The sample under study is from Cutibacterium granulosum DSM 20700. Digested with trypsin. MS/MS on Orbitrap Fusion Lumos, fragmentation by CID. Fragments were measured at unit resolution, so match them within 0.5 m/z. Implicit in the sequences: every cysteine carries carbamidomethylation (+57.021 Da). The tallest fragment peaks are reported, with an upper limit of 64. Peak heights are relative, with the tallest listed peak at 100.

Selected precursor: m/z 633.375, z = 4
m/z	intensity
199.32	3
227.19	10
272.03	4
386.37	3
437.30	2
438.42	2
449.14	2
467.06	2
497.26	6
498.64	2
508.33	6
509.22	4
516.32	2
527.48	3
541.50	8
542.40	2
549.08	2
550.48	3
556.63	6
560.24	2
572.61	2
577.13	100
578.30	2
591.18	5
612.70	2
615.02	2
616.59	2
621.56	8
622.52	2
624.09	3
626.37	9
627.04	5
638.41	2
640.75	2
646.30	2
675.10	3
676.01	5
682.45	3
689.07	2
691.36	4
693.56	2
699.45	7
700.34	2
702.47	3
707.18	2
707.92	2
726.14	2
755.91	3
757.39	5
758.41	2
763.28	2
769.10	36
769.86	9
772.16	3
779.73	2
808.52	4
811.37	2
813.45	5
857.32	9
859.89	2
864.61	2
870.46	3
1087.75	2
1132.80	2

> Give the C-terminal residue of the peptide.
Lysine (K).

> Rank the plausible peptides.
LLPLALKDPGNFAVPSPITSVRPK - near certain, 99%

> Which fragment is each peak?
y22 3+ (769.10); b2 (227.19); y12 2+ (626.37); b17-H2O 2+ (857.32); y10 2+ (541.50); b6 (621.56); b5 (508.33); b13 2+ (676.01); a2 (199.32); b11 (1132.80); b6 isotope (622.52)

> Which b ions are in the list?
b2, b5, b6, b11 and b13.